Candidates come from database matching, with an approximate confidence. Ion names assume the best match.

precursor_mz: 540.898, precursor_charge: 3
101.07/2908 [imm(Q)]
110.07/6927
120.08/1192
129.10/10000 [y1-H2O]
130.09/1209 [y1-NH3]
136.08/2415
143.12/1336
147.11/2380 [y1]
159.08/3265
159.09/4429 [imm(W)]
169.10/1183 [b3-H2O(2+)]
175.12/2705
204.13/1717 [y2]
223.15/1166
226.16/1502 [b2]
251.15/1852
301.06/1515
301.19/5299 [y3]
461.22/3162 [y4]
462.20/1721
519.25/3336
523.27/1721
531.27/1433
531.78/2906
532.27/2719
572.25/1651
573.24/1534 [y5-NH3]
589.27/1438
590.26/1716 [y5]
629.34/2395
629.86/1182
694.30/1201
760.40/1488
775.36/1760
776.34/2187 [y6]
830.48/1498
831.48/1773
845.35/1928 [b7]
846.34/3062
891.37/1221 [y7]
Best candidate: KPEC[Carbamidomethyl]QSDWQ[Deamidated]C[Carbamidomethyl]PGK
How sure: probable
Monoisotopic mass: 1619.6708 Da
Backbone bonds with an ion: 8 of 12
Protein's organism: Homo sapiens

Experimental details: The sample is from Homo sapiens. Sample conditions: material: sperm; extract: acid-extracted protamines, gel bands of protamine 1 and 2. The proteins underwent trypsin digestion. Instrument of acquisition: Orbitrap Fusion Lumos.